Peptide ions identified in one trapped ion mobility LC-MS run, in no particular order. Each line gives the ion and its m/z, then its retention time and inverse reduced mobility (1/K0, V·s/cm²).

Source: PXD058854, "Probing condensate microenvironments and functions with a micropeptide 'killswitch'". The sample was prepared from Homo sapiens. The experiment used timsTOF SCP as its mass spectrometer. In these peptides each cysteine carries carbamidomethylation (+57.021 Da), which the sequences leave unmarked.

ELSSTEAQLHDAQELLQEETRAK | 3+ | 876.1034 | 41.6 min | 1.106
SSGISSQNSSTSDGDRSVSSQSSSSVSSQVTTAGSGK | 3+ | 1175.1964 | 19.0 min | 1.098
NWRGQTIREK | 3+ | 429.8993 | 12.4 min | 0.719
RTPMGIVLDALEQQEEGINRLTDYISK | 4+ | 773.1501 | 62.2 min | 0.997
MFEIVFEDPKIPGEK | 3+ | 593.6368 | 47.3 min | 0.878
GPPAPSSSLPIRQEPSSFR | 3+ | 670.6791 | 30.5 min | 0.856
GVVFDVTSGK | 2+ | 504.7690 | 29.4 min | 0.823
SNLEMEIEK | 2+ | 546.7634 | 26.3 min | 0.863
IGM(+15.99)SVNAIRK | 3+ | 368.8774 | 22.7 min | 0.689
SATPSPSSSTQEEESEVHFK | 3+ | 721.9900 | 22.7 min | 0.951
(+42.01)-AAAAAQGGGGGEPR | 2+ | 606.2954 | 14.5 min | 0.914
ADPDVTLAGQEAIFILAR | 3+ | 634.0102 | 57.1 min | 0.900
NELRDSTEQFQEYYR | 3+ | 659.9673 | 30.2 min | 0.883
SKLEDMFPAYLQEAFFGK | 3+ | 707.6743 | 60.3 min | 0.934
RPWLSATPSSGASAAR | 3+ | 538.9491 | 23.9 min | 0.842
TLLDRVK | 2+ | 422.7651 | 20.5 min | 0.795
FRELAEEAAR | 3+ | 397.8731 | 17.9 min | 0.714
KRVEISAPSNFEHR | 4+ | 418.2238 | 19.1 min | 0.748
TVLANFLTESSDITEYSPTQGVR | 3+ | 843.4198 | 53.4 min | 1.039
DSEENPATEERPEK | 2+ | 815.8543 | 12.2 min | 1.025
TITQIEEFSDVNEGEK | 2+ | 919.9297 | 35.4 min | 1.101